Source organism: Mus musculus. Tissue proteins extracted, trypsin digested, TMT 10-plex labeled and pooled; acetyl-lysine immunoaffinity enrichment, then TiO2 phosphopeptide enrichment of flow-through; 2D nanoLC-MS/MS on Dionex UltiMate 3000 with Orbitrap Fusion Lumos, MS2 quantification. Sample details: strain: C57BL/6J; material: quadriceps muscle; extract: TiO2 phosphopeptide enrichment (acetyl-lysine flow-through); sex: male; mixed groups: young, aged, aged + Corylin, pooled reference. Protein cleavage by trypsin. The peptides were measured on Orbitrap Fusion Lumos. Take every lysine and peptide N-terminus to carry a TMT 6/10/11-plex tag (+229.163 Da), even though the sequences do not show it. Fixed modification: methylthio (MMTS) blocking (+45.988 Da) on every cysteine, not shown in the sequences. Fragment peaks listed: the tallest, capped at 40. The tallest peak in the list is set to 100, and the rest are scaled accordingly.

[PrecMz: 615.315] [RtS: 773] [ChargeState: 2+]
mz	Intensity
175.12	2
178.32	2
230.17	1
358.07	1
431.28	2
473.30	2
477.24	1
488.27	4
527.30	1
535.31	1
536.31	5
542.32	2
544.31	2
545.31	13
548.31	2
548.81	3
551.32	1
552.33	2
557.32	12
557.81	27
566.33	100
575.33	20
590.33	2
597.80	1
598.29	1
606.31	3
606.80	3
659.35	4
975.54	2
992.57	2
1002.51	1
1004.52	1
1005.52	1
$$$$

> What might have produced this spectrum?
SRS[Phospho]LSGTGR, probability 0.98

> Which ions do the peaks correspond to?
{"566.33": "p-H3PO4^2+", "659.35": "y7-H3PO4", "606.31": "p-H2O^2+", "606.80": "p-NH3^2+", "590.33": "y6", "175.12": "y1", "542.32": "b3-H3PO4", "473.30": "b2", "230.17": "tag ion", "477.24": "y5"}

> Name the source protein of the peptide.
Uncharacterized protein KIAA0930 homolog (Q3UE31), residues 349 to 357; it is shared, with other genes numbering 2.